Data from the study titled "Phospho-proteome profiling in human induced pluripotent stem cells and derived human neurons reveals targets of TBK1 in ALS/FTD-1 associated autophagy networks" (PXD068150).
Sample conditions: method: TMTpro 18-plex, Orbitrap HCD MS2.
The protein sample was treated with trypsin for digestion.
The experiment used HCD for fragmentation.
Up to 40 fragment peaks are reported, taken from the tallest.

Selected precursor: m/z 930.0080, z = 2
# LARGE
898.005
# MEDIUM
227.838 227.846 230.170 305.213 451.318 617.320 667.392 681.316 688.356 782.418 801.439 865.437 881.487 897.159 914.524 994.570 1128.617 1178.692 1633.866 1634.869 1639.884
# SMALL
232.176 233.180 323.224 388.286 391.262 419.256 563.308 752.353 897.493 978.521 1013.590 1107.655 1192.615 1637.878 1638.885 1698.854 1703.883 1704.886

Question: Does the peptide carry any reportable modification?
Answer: Modified: yes (a TMTpro tag on the N-terminus, oxidation on M2 and a TMTpro tag on K11).

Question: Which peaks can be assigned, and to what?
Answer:
y_1 +K[TMTpro]	451.318
y_3 +SE	667.392
y_4 +D	782.418
y_5 +V	881.487
y_6 +I	994.570
y_7 +I	1107.655
y_8 +A	1178.692
b_1 +[TMTpro]-N	419.256
b_3 +M[Oxidation]D	681.316
b_4 +A	752.353
b_5 +I	865.437
b_6 +I	978.521
b_8 +VD	1192.615
b_3-CH4SO	617.320
b_4-CH4SO	688.356
b_5-CH4SO	801.439
b_6-CH4SO	914.524
b_7-CH4SO	1013.590
b_8-CH4SO	1128.617
a_1	391.262
precursor-CH4SO++	898.005
cleaved tag	305.213

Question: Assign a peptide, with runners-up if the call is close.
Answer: {"[TMTpro]-NM[Oxidation]DAIIVDSEK[TMTpro]": "99%"}

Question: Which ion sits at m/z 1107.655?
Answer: m/z 1107.655 is labelled y_7, which refers to the last 7 residues (IIVDSEK), charge 1+.

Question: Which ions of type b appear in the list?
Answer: b1, b3, b4, b5, b6 and b8.

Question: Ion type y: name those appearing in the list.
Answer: y1, y3, y4, y5, y6, y7 and y8.